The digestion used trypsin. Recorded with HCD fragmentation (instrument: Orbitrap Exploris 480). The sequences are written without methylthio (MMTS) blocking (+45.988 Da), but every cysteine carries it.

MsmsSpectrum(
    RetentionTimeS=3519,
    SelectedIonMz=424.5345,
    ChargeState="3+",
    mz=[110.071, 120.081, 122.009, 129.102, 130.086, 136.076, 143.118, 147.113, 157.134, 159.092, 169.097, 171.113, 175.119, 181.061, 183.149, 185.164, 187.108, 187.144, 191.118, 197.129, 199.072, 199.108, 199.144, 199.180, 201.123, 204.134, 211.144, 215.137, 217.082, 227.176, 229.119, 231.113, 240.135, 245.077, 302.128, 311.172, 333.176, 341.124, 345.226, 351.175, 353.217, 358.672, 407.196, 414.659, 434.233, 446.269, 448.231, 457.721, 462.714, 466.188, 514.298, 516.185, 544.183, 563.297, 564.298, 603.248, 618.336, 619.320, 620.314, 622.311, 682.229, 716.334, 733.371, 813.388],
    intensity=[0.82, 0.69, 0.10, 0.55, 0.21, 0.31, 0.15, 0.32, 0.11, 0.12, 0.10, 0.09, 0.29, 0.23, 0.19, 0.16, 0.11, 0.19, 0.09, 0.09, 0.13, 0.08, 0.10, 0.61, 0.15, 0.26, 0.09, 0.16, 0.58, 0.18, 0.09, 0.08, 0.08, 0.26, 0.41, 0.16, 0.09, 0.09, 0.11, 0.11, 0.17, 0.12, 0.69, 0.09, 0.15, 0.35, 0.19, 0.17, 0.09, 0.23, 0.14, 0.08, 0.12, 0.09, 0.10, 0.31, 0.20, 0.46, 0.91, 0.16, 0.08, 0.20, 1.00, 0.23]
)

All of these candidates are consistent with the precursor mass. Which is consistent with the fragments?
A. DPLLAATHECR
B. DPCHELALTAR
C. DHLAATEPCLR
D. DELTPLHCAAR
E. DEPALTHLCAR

D fits best.

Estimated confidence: high
Identified fragments: [(110.07, "imm H"), (175.12, "y1+"), (217.08, "a2+"), (245.08, "b2+"), (302.13, "y5++"), (358.67, "y6++"), (407.20, "y7++"), (457.72, "y8++"), (466.19, "y4+"), (603.25, "y5+"), (716.33, "y6+"), (813.39, "y7+")]